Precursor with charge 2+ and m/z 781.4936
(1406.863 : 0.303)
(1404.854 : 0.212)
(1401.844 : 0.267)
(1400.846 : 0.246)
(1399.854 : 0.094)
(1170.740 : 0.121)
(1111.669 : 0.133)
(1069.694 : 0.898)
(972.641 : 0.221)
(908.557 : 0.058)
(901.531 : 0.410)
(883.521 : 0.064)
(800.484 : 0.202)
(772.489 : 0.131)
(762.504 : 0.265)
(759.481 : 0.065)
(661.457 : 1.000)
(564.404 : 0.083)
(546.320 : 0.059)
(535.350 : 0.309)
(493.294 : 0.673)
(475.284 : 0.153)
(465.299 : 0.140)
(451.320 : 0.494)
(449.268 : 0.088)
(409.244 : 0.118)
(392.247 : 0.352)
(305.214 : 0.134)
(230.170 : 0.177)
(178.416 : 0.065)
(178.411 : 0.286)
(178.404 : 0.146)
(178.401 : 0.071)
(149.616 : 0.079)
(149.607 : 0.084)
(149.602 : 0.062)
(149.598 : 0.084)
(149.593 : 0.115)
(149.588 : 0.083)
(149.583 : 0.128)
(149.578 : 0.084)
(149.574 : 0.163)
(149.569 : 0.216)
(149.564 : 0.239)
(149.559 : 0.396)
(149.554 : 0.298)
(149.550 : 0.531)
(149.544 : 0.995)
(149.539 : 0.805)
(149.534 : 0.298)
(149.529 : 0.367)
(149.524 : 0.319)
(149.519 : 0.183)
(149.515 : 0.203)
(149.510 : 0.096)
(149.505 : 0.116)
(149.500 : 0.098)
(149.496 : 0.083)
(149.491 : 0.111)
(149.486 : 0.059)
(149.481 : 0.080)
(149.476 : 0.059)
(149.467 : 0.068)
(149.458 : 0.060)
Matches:
1. [TMTpro]-STPPLTPIK[TMTpro] 0.99
Modifications: a TMTpro tag on the N-terminus and a TMTpro tag on K9
Precursor mass error: -0.6 ppm
Cleavages seen: 7 of 8
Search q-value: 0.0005
From protein: ERBB receptor feedback inhibitor 1 (ERRFI1, Q9UJM3)
Protein positions: 126-134
Measured neutral mass: 1560.973 Da
Peptide ends: one end was not made by the enzyme
Order not shown by the fragments: P4-L5
Peaks accounted for:
cleaved tag 305.214
b1 392.247
int. TPPL 409.244
y1 451.320
a2 465.299
b2-H2O 475.284
b2 493.294
y7++ 535.350
y2 564.404
y3 661.457
y4 762.504
parent-H2O++ 772.489
b5 800.484
b6-H2O 883.521
b6 901.531
y6 972.641
y7 1069.694
b8 1111.669
y8 1170.740

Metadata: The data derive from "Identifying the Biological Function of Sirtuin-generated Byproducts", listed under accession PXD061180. organism=Homo sapiens. The sample: strain: HCT116; material: cell lysate; extract: soluble fraction after 48-58 °C heat gradient; multiplexed treatments: water control, O-acetyl-ADP-ribose, ADP-ribose, nicotinamide, NAD, AMP (1 mM each). Protein digestion was performed with trypsin. Measured on Orbitrap Fusion Lumos (HCD).